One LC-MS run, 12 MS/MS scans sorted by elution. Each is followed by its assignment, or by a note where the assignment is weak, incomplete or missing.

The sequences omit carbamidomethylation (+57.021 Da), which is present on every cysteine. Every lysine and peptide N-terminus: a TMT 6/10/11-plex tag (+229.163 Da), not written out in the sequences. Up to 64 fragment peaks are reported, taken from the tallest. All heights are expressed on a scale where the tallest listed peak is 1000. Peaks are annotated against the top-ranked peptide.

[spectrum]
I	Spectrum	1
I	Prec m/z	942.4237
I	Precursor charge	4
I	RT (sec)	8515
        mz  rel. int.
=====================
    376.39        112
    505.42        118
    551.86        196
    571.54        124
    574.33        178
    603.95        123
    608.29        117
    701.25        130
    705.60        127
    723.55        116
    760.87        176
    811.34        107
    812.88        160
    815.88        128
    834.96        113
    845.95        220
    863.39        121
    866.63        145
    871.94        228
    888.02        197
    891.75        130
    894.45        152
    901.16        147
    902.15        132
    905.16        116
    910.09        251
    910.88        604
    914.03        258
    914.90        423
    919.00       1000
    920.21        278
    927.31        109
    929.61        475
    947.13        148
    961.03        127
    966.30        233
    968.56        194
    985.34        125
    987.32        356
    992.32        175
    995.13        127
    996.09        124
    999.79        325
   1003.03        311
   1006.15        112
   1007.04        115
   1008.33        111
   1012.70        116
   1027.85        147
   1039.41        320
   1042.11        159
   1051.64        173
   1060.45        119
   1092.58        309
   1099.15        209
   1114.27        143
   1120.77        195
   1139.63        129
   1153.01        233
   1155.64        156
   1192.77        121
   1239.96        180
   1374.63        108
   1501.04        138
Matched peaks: nothing assigned
Best candidate: no confident match

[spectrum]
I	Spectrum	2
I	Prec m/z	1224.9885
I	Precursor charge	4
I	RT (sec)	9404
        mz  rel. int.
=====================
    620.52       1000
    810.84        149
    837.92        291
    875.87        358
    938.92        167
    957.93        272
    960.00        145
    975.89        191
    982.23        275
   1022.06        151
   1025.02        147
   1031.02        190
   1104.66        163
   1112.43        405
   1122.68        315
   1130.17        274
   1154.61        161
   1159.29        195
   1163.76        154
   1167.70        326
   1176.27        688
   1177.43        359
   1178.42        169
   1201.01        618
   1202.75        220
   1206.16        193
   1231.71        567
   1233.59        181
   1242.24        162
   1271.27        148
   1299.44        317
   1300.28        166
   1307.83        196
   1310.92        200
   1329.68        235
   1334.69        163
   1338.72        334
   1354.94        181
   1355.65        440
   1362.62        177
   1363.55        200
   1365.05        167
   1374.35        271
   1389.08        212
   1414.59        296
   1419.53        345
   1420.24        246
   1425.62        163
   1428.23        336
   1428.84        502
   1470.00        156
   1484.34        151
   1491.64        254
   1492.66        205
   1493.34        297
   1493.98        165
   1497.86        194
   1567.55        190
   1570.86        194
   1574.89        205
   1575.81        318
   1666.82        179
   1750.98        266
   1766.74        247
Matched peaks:
| m/z | ion |
|---|---|
| 1031.02 | y15^2+ |
| 1112.43 | y16^2+ +Y |
| 1299.44 | y19^2+ +DEE |
| 1363.55 | y20^2+ +E |
| 1428.23 | y21^2+ +E |
| 620.52 | b3 +NFE |
| 1104.66 | b7 |
| 1233.59 | b8 +E |
| 1362.62 | b9 +E |
| 1491.64 | b10 +E |
| 1575.81 | y12-98 |
Best candidate: NFEPEEEEEEEEYEEEDEEYEEEEEEESS[+79.9663]EAGNKR as its M+1 isotope
Match confidence: tentative
Other contenders: NFEPEEEEEEEEYEEEDEEYEEEEEEES[+79.9663]SEAGNKR as its M+1 isotope, speculative
The site of the modification is ambiguous.
From protein: [F-actin]-monooxygenase MICAL3 (Mical3, Q8CJ19)
Species: Mus musculus

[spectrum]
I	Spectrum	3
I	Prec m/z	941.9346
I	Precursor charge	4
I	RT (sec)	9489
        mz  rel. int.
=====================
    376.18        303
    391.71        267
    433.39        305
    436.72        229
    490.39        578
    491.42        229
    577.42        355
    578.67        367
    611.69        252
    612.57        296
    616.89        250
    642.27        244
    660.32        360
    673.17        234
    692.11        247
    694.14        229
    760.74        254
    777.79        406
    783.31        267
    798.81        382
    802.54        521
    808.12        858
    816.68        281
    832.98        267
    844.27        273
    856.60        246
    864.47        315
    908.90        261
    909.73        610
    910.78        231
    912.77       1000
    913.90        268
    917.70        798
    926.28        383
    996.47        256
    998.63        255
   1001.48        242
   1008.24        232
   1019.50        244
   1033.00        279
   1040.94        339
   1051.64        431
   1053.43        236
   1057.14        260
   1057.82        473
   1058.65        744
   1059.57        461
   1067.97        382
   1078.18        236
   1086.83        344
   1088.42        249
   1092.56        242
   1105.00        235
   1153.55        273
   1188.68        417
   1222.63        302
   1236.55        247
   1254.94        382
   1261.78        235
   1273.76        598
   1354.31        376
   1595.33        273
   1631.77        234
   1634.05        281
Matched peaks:
| m/z | ion |
|---|---|
| 433.39 | y2 +GK |
| 490.39 | y3 +G |
| 577.42 | y4 +S |
| 436.72 | b5^2+ |
| 1058.65 | b6 +W |
| 611.69 | b7^2+ +Y |
| 1631.77 | b11 |
| 816.68 | b11^2+ |
| 1088.42 | b18^2+ |
| 1273.76 | b23-18^2+ |
| 491.42 | y3 isotope |
| 1059.57 | b6 isotope |
Best candidate: HFTEQWYPVTLPTGSGGSGGMGSGGGGGS[+79.9663]GGGSGGK as its M+1 isotope
Match confidence: speculative
Other contenders: HFTEQWYPVTLPTGS[+79.9663]GGSGGMGSGGGGGSGGGSGGK as its M+1 isotope, speculative; HFTEQWYPVTLPTGSGGS[+79.9663]GGMGSGGGGGSGGGSGGK as its M+1 isotope, speculative; HFTEQWYPVTLPTGSGGSGGMGS[+79.9663]GGGGGSGGGSGGK as its M+1 isotope, speculative
The site of the modification is ambiguous.

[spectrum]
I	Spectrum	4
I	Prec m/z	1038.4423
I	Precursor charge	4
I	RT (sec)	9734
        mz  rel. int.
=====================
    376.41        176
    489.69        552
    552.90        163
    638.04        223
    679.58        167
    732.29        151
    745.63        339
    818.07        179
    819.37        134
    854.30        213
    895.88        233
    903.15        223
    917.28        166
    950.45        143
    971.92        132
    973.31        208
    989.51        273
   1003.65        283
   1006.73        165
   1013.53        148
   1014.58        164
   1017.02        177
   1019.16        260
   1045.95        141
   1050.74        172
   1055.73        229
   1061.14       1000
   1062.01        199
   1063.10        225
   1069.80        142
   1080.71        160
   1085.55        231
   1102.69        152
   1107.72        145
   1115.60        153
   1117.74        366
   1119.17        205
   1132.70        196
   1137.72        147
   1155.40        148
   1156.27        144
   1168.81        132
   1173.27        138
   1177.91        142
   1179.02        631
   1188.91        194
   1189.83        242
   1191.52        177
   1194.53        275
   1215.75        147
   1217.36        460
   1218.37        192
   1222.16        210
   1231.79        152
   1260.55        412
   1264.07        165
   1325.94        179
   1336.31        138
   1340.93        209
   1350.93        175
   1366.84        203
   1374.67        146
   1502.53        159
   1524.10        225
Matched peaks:
| m/z | ion |
|---|---|
| 376.41 | y1 +K |
| 489.69 | y2 +L |
| 1003.65 | y15^2+ |
| 1061.14 | y16^2+ +D |
| 1117.74 | y17^2+ +L |
| 745.63 | y17^3+ |
| 1231.79 | y19^2+ +DL |
| 1260.55 | y20^2+ +G |
| 1264.07 | y32^3+ |
| 1179.02 | b20-18^2+ |
| 1502.53 | b12 or b25^2+ |
Best candidate: MES[+79.9663]EAGADDSAEEGDLLDDDDNEDRGDDQLELK as its M+1 isotope
Match confidence: tentative
Other contenders: MESEAGADDS[+79.9663]AEEGDLLDDDDNEDRGDDQLELK as its M+1 isotope, speculative
The site of the modification is ambiguous.

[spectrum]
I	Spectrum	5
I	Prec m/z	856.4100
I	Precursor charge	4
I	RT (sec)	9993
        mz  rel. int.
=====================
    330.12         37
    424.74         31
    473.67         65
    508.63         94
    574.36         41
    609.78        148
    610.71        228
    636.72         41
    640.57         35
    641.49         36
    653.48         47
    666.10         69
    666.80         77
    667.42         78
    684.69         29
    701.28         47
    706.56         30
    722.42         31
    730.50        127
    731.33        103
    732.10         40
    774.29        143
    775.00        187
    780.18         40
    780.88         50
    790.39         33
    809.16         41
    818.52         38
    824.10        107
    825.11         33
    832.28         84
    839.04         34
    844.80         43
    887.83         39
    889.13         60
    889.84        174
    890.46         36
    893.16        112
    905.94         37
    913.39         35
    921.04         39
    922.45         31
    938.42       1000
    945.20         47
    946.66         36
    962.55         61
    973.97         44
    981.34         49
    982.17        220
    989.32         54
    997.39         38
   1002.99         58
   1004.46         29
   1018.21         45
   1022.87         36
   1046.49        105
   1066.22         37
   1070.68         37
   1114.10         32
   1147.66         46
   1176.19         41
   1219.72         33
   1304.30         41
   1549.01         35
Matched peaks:
| m/z | ion |
|---|---|
| 889.84 | y14^2+ |
| 938.42 | y15^2+ +P |
| 508.63 | b7^2+ |
| 609.78 | b9^2+ +MA |
| 774.29 | b12^2+ +IES |
| 889.13 | y15-98^2+ |
Best candidate: TPQSLEMMAIESPPPSEPAAAECQS[+79.9663]PK as its M+1 isotope
Match confidence: fair
Other contenders: TPQSLEMMAIESPPPSEPAAAECQ[+0.9840]S[+79.9663]PK, speculative; TPQSLEMMAIESPPPS[+79.9663]EPAAAECQSPK as its M+1 isotope, speculative
From protein: Caskin-1 (Caskin1, Q6P9K8)
Species: Mus musculus

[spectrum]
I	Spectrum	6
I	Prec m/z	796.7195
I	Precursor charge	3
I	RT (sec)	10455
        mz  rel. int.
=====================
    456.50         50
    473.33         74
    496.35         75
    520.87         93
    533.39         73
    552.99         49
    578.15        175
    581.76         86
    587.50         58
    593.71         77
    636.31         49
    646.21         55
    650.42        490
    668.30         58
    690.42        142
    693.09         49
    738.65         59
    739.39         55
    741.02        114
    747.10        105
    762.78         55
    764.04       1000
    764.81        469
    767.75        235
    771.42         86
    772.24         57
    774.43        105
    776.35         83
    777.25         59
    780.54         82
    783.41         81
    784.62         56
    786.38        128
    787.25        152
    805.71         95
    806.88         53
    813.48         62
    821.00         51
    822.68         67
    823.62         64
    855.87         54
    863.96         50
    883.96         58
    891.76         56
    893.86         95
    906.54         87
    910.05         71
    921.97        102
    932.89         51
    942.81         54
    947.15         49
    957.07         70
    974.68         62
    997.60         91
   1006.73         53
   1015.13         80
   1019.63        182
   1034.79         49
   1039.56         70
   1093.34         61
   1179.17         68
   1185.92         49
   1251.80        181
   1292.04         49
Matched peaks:
| m/z | ion |
|---|---|
| 496.35 | y4 |
| 650.42 | y6 +PG |
| 813.48 | y7 +Y |
| 1039.56 | y9 +PE |
| 690.42 | b4 |
| 1019.63 | b7 +TDL |
| 636.31 | y11-98^2+ |
| 693.09 | y12-98^2+ |
| 1251.80 | b9-98 |
| 739.39 | b11-98^2+ |
| 821.00 | b12-98^2+ |
| 906.54 | b6 or y15^2+ |
| 764.04 | prec-98^3+ |
Best candidate: SLFLTDLYS[+79.9663]PEYPGPSHR
Match confidence: firm
Elemental formula: C104[13C]4H160N24[15N]O34P
Theoretical neutral mass: 2387.1402 Da
From protein: Septin-7 (Septin7, O55131)
Species: Mus musculus
Cleavage: one end was not made by the enzyme
Residues whose order the peaks leave open: S1-L4, T5-L7, Y8-S9, P10-E11, P13-G14, P15-R18

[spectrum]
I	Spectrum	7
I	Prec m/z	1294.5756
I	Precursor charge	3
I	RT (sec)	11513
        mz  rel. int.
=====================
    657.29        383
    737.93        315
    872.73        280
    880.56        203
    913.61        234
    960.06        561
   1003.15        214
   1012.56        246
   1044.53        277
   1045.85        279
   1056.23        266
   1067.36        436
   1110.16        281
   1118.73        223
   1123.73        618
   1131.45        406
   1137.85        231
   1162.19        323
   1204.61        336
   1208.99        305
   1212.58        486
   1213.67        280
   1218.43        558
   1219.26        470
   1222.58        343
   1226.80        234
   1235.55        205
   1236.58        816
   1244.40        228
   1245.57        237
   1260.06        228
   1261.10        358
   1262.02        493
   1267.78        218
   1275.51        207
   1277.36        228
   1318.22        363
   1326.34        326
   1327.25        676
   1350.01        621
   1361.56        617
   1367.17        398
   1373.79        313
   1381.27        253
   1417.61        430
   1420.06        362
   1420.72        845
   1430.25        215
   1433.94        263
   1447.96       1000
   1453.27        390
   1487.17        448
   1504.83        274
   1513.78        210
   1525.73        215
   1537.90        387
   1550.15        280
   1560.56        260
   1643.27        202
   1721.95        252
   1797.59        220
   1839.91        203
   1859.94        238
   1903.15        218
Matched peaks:
| m/z | ion |
|---|---|
| 1162.19 | y9 |
| 1277.36 | y10 +D |
| 1218.43 | y20^2+ |
| 1326.34 | y22^2+ +SE |
| 872.73 | b6 |
| 1044.53 | b8 +TA |
| 1131.45 | b9 +S |
| 1560.56 | b14 |
| 1262.02 | prec-98^3+ |
Best candidate: LTVEEATASVSEGGGLQGISMKDS[+79.9663]DEEDEEDD as its M+1 isotope
Match confidence: tentative
Other contenders: LTVEEATASVSEGGGLQGIS[+79.9663]MKDSDEEDEEDD as its M+1 isotope, speculative; LTVEEATASVS[+79.9663]EGGGLQGISMKDSDEEDEEDD as its M+1 isotope, speculative
The site of the modification is ambiguous.

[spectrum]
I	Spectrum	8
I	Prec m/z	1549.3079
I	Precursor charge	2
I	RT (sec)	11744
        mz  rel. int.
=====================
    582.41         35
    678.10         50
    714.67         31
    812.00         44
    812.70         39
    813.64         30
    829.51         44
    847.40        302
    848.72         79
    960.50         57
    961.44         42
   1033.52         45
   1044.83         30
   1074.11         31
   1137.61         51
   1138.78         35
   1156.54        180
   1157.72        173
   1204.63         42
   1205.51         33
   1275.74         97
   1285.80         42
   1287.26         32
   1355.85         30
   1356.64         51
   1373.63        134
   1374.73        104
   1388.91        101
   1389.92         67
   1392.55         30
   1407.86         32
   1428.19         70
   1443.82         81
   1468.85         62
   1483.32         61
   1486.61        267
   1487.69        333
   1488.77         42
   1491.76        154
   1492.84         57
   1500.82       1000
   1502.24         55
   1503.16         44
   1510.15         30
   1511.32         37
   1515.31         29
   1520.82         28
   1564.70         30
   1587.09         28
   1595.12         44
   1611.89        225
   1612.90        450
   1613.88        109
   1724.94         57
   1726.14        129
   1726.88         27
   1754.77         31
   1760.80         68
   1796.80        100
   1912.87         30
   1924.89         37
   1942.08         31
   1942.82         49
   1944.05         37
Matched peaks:
| m/z | ion |
|---|---|
| 847.40 | y6 |
| 960.50 | y7 +I |
| 1156.54 | y9 +PV |
| 1285.80 | y10 +E |
| 1443.82 | y12 +AS |
| 1611.89 | y14 +PA |
| 1724.94 | y15 +L |
| 1373.63 | b11 |
| 1486.61 | b12 +L |
| 829.51 | y6-18 |
| 1137.61 | b9-18 |
| 1204.63 | b10-98 |
| 1275.74 | b11-98 |
| 961.44 | y7 isotope |
| 1138.78 | b9-18 isotope |
| 1205.51 | b10-98 isotope |
| 1374.73 | b11 isotope |
Best candidate: GSGS[+79.9663]VDETLFALPAASEPVIPSSAEK
Match confidence: tentative
Other contenders: GS[+79.9663]GSVDETLFALPAASEPVIPSSAEK, tentative
The site of the modification is ambiguous.
From protein: Reticulon-4 (Rtn4, Q99P72)
Species: Mus musculus

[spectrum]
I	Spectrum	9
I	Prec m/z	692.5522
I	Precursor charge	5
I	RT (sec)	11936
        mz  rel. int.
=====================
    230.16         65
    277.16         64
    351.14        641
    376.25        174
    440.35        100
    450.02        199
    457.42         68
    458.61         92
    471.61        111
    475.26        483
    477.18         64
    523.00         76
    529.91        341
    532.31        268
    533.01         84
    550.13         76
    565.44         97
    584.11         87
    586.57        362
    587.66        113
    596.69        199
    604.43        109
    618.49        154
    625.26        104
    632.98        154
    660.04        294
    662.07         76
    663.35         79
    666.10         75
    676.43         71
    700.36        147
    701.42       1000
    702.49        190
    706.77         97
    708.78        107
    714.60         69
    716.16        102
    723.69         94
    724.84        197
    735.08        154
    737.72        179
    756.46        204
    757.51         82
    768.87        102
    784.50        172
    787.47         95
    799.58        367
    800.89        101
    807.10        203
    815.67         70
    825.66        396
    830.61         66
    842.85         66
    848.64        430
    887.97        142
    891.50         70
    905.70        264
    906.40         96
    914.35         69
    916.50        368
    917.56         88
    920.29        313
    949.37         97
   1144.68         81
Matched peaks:
| m/z | ion |
|---|---|
| 376.25 | y1 +K |
| 475.26 | y2 +V |
| 604.43 | y3 +E |
| 701.42 | y4 +P |
| 529.91 | y5^2+ +K |
| 586.57 | y6^2+ +L |
| 737.72 | y14^3+ |
| 799.58 | y16^3+ +EG |
| 848.64 | y17^3+ +F |
| 891.50 | y18^3+ +E |
| 700.36 | b4 |
| 787.47 | b5 +S |
| 916.50 | b6 +E |
| 1144.68 | b17^2+ |
| 440.35 | b2-17 |
| 807.10 | b12-18^2+ |
| 351.14 | y4^2+ or b4^2+ |
| 702.49 | y4 isotope |
| 917.56 | b6 isotope |
Best candidate: NIDQSEFEGFSFVN[+0.9840]S[+79.9663]EFLKPEVK
Match confidence: fair
Other contenders: NIDQSEFEGFS[+79.9663]FVNSEFLKPEVK as its M+1 isotope, speculative; NIDQSEFEGFSFVNS[+79.9663]EFLKPEVK as its M+1 isotope, speculative
From protein: Isoform Beta-II of Protein kinase C beta type (Prkcb, P68404-2)
Species: Mus musculus

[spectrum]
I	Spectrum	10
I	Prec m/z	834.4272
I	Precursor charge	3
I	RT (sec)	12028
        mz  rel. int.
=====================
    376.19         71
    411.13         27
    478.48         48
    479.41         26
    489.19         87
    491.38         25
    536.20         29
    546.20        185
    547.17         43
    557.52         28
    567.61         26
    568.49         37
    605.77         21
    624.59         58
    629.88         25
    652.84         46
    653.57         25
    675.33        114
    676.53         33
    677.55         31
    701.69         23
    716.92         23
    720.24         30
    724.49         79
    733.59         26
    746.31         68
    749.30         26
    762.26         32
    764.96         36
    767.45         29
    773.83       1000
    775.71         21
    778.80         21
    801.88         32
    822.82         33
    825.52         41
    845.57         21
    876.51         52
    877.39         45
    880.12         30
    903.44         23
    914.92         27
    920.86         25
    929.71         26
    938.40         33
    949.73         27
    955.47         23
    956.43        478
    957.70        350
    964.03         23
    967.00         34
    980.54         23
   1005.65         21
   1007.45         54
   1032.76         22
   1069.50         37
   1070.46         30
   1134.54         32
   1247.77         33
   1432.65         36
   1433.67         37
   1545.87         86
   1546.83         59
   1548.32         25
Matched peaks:
| m/z | ion |
|---|---|
| 489.19 | y4 |
| 546.20 | y5 +G |
| 675.33 | y6 +E |
| 746.31 | y7 +A |
| 956.43 | y9 +PL |
| 1069.50 | y10 +L |
| 876.51 | b6 |
| 1005.65 | b7 +E |
| 1134.54 | b8 +E |
| 1247.77 | b9 +L |
| 652.84 | b10^2+ +G |
| 1432.65 | b11 +Q |
| 716.92 | b11^2+ |
| 1545.87 | b12 +L |
| 773.83 | b12^2+ |
| 938.40 | y9-18 |
| 724.49 | b12-98^2+ |
| 957.70 | b17-98^2+ |
| 547.17 | y5 isotope |
| 1070.46 | y10 isotope |
| 1433.67 | b11 isotope |
| 1546.83 | b12 isotope |
Best candidate: S[+79.9663]LPLGVEELGQLPLAEGPCGR
Match confidence: firm
Elemental formula: C103[13C]4H179N27[15N]O36PS
Theoretical neutral mass: 2500.2600 Da
From protein: Regulator of G-protein signaling 14 (Rgs14, P97492)
Species: Mus musculus
Residues whose order the peaks leave open: S1-V6, P13-L14, P18-R21

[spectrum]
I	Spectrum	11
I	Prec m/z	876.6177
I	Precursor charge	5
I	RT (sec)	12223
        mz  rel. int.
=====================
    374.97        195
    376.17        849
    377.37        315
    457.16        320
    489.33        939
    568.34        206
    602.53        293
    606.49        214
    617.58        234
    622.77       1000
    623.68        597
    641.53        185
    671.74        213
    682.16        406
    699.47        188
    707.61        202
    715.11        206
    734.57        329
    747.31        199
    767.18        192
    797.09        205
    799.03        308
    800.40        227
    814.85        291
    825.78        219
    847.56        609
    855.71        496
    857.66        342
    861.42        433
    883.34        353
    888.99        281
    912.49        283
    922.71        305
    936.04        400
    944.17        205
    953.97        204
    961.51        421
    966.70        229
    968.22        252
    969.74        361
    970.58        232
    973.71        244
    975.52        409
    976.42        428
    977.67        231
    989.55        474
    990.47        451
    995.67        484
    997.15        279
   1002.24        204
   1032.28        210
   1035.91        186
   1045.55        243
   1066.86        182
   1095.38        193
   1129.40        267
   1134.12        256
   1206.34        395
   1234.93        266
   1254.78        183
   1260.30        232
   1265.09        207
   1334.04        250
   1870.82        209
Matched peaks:
| m/z | ion |
|---|---|
| 376.17 | y1 +K |
| 489.33 | y2 +I |
| 602.53 | y3 +L |
| 961.51 | y6 +TEE |
| 799.03 | y13^2+ |
| 1134.12 | y18^2+ |
| 1206.34 | y20^2+ +GS |
| 1254.78 | y21^2+ +P |
| 606.49 | b3 +TFQ |
| 734.57 | b4 +Q |
| 847.56 | b5 +I |
| 975.52 | b6 +Q |
| 617.58 | b8^2+ +EE |
| 797.09 | b11^2+ +EDD |
| 1870.82 | b13 +DY |
| 936.04 | b13^2+ |
| 1334.04 | b20^2+ |
Best candidate: TFQQIQEEEDDDYPGSYS[+79.9663]PQDPSAGPLLTEELIK as its M+1 isotope
Match confidence: fair
Other contenders: TFQQIQEEEDDDYPGS[+79.9663]YSPQDPSAGPLLTEELIK as its M+1 isotope, speculative; TFQQIQEEEDDDYPGSY[+79.9663]SPQDPSAGPLLTEELIK as its M+1 isotope, speculative
The site of the modification is ambiguous.
From protein: Regulation of nuclear pre-mRNA domain-containing protein 1B (Rprd1b, Q9CSU0)
Species: Mus musculus

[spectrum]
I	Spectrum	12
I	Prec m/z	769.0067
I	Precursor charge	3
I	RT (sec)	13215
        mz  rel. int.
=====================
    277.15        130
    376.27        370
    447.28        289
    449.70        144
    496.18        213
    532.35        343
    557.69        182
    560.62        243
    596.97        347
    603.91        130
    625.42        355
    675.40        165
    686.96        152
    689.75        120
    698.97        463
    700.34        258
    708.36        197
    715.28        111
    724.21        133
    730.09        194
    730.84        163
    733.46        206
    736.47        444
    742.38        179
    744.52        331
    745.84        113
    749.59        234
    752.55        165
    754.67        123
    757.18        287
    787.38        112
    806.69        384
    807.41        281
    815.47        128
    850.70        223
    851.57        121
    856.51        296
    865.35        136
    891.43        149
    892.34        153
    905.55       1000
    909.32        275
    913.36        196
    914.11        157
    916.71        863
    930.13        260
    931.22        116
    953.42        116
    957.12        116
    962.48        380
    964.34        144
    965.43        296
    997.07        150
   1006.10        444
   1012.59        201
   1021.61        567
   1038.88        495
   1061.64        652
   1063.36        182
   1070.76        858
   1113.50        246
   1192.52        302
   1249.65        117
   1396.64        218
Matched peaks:
| m/z | ion |
|---|---|
| 496.18 | y4 |
| 742.38 | y6 +FV |
| 909.32 | y7 +S[+79.9663] |
| 1113.50 | y9 +GF |
| 700.34 | b4 |
| 787.38 | b5 +S |
| 1063.36 | b7 +EF |
| 532.35 | b7^2+ |
| 1192.52 | b8 +E |
| 596.97 | b8^2+ |
| 1249.65 | b9 +G |
| 625.42 | b9^2+ |
| 1396.64 | b10 +F |
| 698.97 | b10^2+ |
| 905.55 | b13^2+ +S[+79.9663]FV |
| 962.48 | b14^2+ +N |
| 1006.10 | b15^2+ +S |
| 1070.76 | b16^2+ +E |
| 277.15 | y2-18 |
| 892.34 | y7-17 |
| 733.46 | b11-98^2+ |
| 913.36 | b14-98^2+ |
| 953.42 | b14-18^2+ |
| 957.12 | b15-98^2+ |
| 997.07 | b15-18^2+ |
| 1021.61 | b16-98^2+ |
| 1061.64 | b16-18^2+ |
| 736.47 | prec-98^3+ |
Best candidate: NIDQSEFEGFS[+79.9663]FVNSEF
Match confidence: good
Elemental formula: C98[13C]4H143N21[15N]O37P
Theoretical neutral mass: 2303.9827 Da
From protein: Isoform Beta-II of Protein kinase C beta type (Prkcb, P68404-2)
Species: Mus musculus
Cleavage: one end was not made by the enzyme
Residues whose order the peaks leave open: N1-Q4, E6-F7, F12-V13

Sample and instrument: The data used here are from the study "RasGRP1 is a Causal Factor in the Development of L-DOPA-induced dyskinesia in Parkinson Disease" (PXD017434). This one is from Mus musculus. Striatum lysed in RIPA, acetone precipitated, reduced/alkylated, trypsin digested, TMT labelled and pooled; phosphopeptides enriched with Fe-NTA; nanoLC on PepMap C18 (240 min gradient), Orbitrap Fusion SPS-MS3. Recorded for this sample: material: striatum; treatment: L-DOPA; extract: phosphopeptide enrichment (Fe-NTA). The proteins underwent trypsin digestion. The instrument was Orbitrap Fusion, and the fragmentation method was CID. Expect fragment mass errors of up to 0.5 m/z.